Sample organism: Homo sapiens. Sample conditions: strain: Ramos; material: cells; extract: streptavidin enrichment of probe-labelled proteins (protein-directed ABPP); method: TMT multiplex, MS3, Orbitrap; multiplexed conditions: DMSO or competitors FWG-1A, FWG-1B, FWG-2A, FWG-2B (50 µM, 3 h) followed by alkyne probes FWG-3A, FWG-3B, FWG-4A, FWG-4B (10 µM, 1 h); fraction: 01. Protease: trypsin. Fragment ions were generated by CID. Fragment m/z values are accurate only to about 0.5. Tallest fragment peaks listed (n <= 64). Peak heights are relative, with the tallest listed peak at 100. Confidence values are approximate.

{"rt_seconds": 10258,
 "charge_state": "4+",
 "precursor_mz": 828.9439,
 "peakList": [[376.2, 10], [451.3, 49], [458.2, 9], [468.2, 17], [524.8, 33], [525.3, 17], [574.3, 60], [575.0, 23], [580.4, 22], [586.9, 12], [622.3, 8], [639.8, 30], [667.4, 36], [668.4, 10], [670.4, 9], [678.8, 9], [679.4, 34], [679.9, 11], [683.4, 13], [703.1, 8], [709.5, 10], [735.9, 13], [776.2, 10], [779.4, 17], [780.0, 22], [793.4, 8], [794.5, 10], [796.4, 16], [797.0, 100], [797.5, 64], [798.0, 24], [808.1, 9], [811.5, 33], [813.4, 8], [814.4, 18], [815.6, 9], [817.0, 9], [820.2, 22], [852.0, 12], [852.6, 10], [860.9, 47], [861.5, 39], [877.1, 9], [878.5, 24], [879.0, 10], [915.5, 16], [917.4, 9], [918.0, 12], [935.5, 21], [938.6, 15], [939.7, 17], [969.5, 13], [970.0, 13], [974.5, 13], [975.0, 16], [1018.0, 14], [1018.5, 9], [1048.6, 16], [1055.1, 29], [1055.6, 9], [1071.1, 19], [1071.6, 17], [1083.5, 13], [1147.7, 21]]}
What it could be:
* (+304.21)-TTSDLLLVMSNLYSLNAGSLTM(+15.99)SEK(+304.21), probability 0.99
PTMs: a TMTpro tag on the N-terminus, oxidation on M22 and a TMTpro tag on K25; Theoretical neutral mass: 3311.7490 Da; Error: -0.7 ppm; Intensity explained: 51%; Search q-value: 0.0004; Source protein: UTP--glucose-1-phosphate uridylyltransferase (UGP2, Q16851); Residues: 397-421; Residues the ladder does not order: T1-L6, N11-L12, G18-L20
Peak assignments: 451.3 -> y1 | 458.2 -> y5 2+ | 524.8 -> b7 2+ | 574.3 -> b8 2+ | 580.4 -> y2 | 622.3 -> y9 2+ | 667.4 -> y3 | 668.4 -> y3 M+1 | 679.4 -> y10 2+ | 735.9 -> y11 2+ | 779.4 -> y12 2+ | 796.4 -> y4-H2O | 797.0 -> b12 2+ | 814.4 -> y4 | 815.6 -> y4 M+1 | 860.9 -> y13 2+ | 878.5 -> b13 2+ | 915.5 -> y5 | 917.4 -> y14 2+ or b6-H2O | 935.5 -> b6 | 975.0 -> y15 2+ | 1018.0 -> y16 2+ | 1048.6 -> b7 | 1071.1 -> b17 2+ | 1083.5 -> y17 2+ | 1147.7 -> b8